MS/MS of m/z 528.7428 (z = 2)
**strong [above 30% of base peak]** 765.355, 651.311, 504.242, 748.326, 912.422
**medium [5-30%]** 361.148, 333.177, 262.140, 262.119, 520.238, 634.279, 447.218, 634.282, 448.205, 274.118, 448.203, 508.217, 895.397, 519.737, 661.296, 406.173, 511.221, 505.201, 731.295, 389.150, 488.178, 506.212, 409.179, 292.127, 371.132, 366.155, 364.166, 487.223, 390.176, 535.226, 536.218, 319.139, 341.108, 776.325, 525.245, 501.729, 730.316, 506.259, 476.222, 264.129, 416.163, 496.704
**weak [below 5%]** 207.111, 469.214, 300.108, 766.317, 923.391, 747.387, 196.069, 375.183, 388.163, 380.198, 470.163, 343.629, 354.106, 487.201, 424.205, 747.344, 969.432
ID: GSFNFGNADK
How sure: confident, 99%
Chemical formula: C46H65N13O16
Calculated monoisotopic mass: 1055.4672 Da
Mass error: +3.6 ppm
Explained intensity: 66%
Bond coverage: 7 of 9
Protein: Beta-xylanase (CHGG_00304, Q2HHK0)
Neutral mass: 1055.471 Da
Order not shown by the fragments: G1-S2, D9-K10
Annotated peaks: 262.119 -> internal FN, 262.140 -> y2, 274.118 -> b3-H2O, 292.127 -> b3, 319.139 -> internal NFG, 333.177 -> y3, 388.163 -> b4-H2O, 389.150 -> b4-NH3, 390.176 -> internal FGNA, 406.173 -> b4, 447.218 -> y4, 448.203 -> y8-NH3++, 504.242 -> y5, 519.737 -> parent-H2O++, 535.226 -> b5-H2O, 536.218 -> b5-NH3, 634.282 -> y6-NH3, 651.311 -> y6, 747.344 -> y7-H2O, 748.326 -> y7-NH3, 765.355 -> y7, 895.397 -> y8-NH3, 912.422 -> y8

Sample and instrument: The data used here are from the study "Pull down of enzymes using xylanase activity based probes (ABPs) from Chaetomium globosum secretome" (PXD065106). Sampled organism(s): Chaetomium globosum. Proteolytic enzyme: trypsin. Source instrument: timsTOF HT.